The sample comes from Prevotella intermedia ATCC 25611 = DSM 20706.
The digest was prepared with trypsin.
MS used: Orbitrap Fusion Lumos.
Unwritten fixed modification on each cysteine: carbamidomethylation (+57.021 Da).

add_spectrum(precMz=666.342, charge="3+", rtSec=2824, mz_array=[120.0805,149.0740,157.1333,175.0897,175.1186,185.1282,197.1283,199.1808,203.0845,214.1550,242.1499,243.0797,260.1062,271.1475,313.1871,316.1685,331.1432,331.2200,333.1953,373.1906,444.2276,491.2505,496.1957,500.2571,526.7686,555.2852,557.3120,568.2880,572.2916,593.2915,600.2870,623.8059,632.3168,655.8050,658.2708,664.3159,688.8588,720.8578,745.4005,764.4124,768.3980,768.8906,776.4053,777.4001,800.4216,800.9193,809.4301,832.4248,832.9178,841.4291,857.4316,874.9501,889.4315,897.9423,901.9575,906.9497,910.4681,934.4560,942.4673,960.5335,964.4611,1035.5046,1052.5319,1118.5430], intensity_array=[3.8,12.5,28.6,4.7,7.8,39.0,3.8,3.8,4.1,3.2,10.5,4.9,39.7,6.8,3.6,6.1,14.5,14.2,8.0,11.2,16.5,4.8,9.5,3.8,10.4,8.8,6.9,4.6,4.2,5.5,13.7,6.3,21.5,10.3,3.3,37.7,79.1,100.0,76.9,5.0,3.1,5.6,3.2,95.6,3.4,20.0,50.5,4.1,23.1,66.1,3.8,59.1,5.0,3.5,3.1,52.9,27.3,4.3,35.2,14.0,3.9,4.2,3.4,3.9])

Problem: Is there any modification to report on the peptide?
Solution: Yes: oxidation on M8.

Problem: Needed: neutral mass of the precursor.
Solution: Neutral mass = 3 × (m/z − 1.00728) = 1996.004 Da.

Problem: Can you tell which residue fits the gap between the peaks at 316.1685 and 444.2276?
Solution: Observed 128.0591, residue mass 128.0586, matched to glutamine (Q).

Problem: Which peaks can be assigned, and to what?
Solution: y1 (175.1186), y2 (331.2200), y8^2 (491.2505), y9 (1052.5319), y9^2 (526.7686), y10^2 (600.2870), y11^2 (664.3159), y12^2 (720.8578), y13^2 (777.4001), y14^2 (841.4291), y15^2 (906.9497), y16^2 (942.4673), b2 (185.1282), b3 (316.1685), b4 (444.2276), b5 (557.3120), y4-17 (500.2571), y6-17 (776.4053), y8-17 (964.4611), y9-17 (1035.5046), y10-64^2 (568.2880), y11-64^2 (632.3168), y11-17^2 (655.8050), y12-64^2 (688.8588), y13-64^2 (745.4005), y13-18^2 (768.3980), y13-17^2 (768.8906), y14-64^2 (809.4301), y14-18^2 (832.4248), y14-17^2 (832.9178), y15-64^2 (874.9501), y15-18^2 (897.9423), y16-64^2 (910.4681), a2 (157.1333), int. AM-28 (175.0897), int. AM (203.0845), int. QI-28 (214.1550), int. QI (242.1499), int. MQ (260.1062), int. AMQ (331.1432), int. MQI (373.1906)

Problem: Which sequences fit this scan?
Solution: LAMQIIQM[Oxidation]AGMYLGERR [confident, 99%]